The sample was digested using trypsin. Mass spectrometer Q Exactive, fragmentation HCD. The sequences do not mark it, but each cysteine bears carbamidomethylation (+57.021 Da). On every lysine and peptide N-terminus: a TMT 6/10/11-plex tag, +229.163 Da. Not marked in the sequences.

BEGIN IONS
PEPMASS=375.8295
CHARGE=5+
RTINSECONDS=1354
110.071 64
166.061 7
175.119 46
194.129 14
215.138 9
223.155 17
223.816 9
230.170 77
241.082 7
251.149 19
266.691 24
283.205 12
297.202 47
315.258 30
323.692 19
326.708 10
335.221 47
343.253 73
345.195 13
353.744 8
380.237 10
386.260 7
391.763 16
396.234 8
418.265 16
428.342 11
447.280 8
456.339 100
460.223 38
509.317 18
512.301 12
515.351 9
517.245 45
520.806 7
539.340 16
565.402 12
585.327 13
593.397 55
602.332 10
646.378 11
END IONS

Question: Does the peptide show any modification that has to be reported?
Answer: No, nothing to report.

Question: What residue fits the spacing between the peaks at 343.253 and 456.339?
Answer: The peaks are 113.086 apart, matching leucine or isoleucine (L/I) with residue mass 113.084.

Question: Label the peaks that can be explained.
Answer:
mz,ion
175.119,y1 +R
266.691,y2^2 +K
335.221,y3^2 +H
223.816,y3^3
391.763,y4^2 +L
520.806,y6^2 +EE
585.327,y7^2 +E
343.253,b1 +L
456.339,b2 +L
593.397,b3 +H
297.202,b3^2
353.744,b4^2 +L
418.265,b5^2 +E
515.351,y2-17
326.708,y3-17^2
447.280,y5-18^2
315.258,a1
428.342,a2
565.402,a3
223.155,internal LH-28
251.149,internal LH
110.071,Imm-H
230.170,tag ion

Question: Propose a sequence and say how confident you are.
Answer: {"LLHLEEELHKR": "99%"}